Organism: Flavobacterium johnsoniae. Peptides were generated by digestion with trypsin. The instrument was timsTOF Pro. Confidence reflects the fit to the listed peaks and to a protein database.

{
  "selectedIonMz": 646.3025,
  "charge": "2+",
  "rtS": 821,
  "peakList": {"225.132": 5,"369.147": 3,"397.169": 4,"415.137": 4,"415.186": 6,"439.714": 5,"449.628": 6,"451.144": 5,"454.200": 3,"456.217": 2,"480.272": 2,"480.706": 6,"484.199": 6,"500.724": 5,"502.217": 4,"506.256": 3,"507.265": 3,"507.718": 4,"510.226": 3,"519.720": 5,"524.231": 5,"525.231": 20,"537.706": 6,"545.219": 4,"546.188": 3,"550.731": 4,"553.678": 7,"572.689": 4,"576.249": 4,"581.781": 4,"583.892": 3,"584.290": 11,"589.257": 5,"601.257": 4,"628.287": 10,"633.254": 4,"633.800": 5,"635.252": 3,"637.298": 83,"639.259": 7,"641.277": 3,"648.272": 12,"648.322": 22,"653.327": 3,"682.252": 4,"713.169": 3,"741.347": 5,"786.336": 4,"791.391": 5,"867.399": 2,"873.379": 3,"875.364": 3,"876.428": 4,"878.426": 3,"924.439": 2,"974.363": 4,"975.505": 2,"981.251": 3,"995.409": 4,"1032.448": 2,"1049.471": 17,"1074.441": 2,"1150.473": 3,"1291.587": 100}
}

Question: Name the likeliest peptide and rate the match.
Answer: {"EIGDSHFSSNAK": 0.99}

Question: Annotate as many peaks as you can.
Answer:
ion	m/z
b(4)-H2O	397.169
b(4)	415.186
b(9)++	480.706
b(5)-H2O	484.199
b(5)	502.217
y(5)	506.256
y(10)++	525.231
y(11)++	581.781
parent-H2O++	637.298
y(6)	653.327
b(7)	786.336
b(8)	873.379
y(10)-NH3	1032.448
y(10)	1049.471
b(10)	1074.441
parent	1291.587

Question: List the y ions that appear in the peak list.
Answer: y5, y6, y10 and y11.